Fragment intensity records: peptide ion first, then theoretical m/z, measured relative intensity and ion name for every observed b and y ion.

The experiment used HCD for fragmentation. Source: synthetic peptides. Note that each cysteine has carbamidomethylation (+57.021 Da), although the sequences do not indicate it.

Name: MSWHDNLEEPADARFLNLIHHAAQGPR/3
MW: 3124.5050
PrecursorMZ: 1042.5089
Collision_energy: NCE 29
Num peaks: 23
175.1190 5 y1
272.1717 6 y2
437.2256 6 y8^2
542.2180 17 b4
599.3260 6 y6
657.2449 21 b5
736.3849 13 y7
771.2879 8 b6
850.9764 100 y15^2
873.4438 19 y8
884.3719 9 b7
992.5349 65 y18^2
1013.4146 10 b8
1057.0562 26 y19^2
1121.5774 38 y20^2
1127.0415 9 b19^2
1142.4572 12 b9
1178.1195 15 y21^2
1195.5709 10 b20^2
1235.1409 31 y22^2
1292.6544 38 y23^2
1361.1838 12 y24^2
1425.5740 13 b12

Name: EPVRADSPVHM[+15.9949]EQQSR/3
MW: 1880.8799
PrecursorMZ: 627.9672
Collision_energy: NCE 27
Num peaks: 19
175.1190 8 y1
397.6767 8 y6^2
426.7141 9 b8^2
466.2061 100 y7^2
518.2681 15 y4
544.7778 59 b10^2
564.2667 11 y9^2
607.7828 89 y10^2
618.2955 21 b11^2
647.3107 41 y5
668.3362 57 b6
682.8168 10 b12^2
700.8148 8 y12^2
746.8461 11 b13^2
755.3682 20 b7
794.3461 46 y6
810.8754 5 b14^2
931.4050 24 y7
951.4894 79 b9

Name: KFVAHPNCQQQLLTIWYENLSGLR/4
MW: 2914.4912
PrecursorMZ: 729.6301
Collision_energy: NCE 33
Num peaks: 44
175.1190 17 y1
273.1739 2 y5^2
276.1707 2 b2
288.2030 4 y2
345.2245 29 y3
361.5115 3 b9^3
375.2391 3 b3
397.7190 2 b7^2
404.1977 12 b10^3
432.2565 62 y4
446.2762 6 b4
446.8839 16 b11^3
476.2484 4 y8^2
477.7343 2 b8^2
484.5786 9 b12^3
522.2733 2 b13^3
541.7637 14 b9^2
545.3406 22 y5
555.9559 13 b14^3
569.2880 6 y9^2
583.3351 27 b5
605.7929 29 b10^2
655.6769 4 b16^3
659.3835 59 y6
669.8222 97 b11^2
726.3643 77 b12^2
782.9063 29 b13^2
788.4261 83 y7
789.4379 31 y13^2
794.4308 3 b7
833.4301 35 b14^2
889.9722 21 b15^2
951.4894 100 y8
954.4614 4 b8
983.0118 8 b16^2
1064.5435 3 b17^2
1082.5200 3 b9
1129.0648 2 b18^2
1137.5687 77 y9
1210.5786 5 b10
1250.6528 14 y10
1338.6372 3 b11
1351.7004 14 y11
1464.7845 2 y12

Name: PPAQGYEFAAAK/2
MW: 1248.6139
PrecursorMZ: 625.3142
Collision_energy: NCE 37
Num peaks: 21
147.1128 75 y1
195.1128 15 b2
218.1499 66 y2
266.1499 19 b3
289.1870 36 y3
360.2242 21 y4
394.2085 29 b4
451.2299 7 b5
507.2926 25 y5
576.7878 19 y11^2
614.2933 18 b6
636.3351 14 y6
743.3359 100 b7
799.3985 6 y7
856.4199 36 y8
890.4043 87 b8
961.4414 58 b9
984.4785 20 y9
1032.4785 29 b10
1055.5156 43 y10
1152.5684 20 y11

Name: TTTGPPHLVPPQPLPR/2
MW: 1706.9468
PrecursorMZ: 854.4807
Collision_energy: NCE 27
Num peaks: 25
175.1190 1 y1
203.1026 1 b2
272.1717 4 y2
361.1718 1 b4
458.2245 1 b5
482.3085 4 y4
577.3456 1 y10^2
625.8720 1 y11^2
662.3564 1 b13^2
674.3984 23 y12^2
692.3362 6 b7
702.9092 11 y13^2
707.4199 4 y6
753.4330 13 y14^2
804.4727 100 y7
903.5411 19 y8
904.4887 62 b9
1001.5414 1 b10
1016.6251 9 y9
1153.6841 4 y10
1226.6528 3 b12
1250.7368 7 y11
1347.7896 2 y12
1404.8110 1 y13
1436.7897 1 b14

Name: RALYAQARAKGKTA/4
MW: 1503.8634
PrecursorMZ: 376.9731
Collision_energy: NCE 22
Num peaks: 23
191.1026 2 y2
228.1455 10 b2
252.6501 2 b4^2
268.1680 1 y8^3
288.1686 4 b5^2
310.8542 4 y9^3
319.1976 1 y3
334.5332 13 y10^3
341.2296 69 b3
366.2298 2 y7^2
376.2191 2 y4
377.2245 100 b10^3
388.8876 11 y11^3
401.7483 31 y8^2
426.5823 1 y12^3
438.9300 3 b12^3
465.7776 69 y9^2
472.6125 2 b13^3
501.2962 81 y10^2
504.2929 46 b4
565.3331 1 b10^2
575.3300 9 b5
582.8278 15 y11^2